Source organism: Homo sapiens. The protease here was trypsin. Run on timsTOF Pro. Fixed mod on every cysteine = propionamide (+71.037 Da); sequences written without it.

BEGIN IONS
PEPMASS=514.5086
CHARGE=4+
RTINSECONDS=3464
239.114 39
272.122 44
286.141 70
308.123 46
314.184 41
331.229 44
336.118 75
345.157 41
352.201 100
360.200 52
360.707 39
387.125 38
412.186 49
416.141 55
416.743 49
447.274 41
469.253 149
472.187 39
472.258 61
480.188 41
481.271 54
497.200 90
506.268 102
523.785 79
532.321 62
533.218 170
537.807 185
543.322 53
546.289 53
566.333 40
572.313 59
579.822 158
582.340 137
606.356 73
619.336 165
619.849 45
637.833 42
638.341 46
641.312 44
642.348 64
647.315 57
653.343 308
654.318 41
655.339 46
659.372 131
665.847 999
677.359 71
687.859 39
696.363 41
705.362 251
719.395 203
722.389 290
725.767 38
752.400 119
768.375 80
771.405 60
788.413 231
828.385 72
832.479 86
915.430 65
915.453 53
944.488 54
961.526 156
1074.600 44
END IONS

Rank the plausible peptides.
VDSSSGLGDYLELHIHQGK
Confidence: confident

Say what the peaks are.
internal LGD (286.141), y3-18 (314.184), internal GDY (336.118), y6^2 (360.200), y7^2 (416.743), y4 (469.253), y8-18^2 (472.258), y8^2 (481.271), b6 (533.218), y9^2 (537.807), y5 (582.340), y10^2 (619.336), y12-18^2 (696.363), y12^2 (705.362), y6 (719.395), y7 (832.479), y8-17 (944.488), y8 (961.526), y9 (1074.600)
Probably co-isolated: THLPGFVEQAEALK/3 at m/z 513.94, with b2 (239.114), b3 (352.201), b5 (506.268), b6 (653.343), y6 (659.372), y7 (788.413)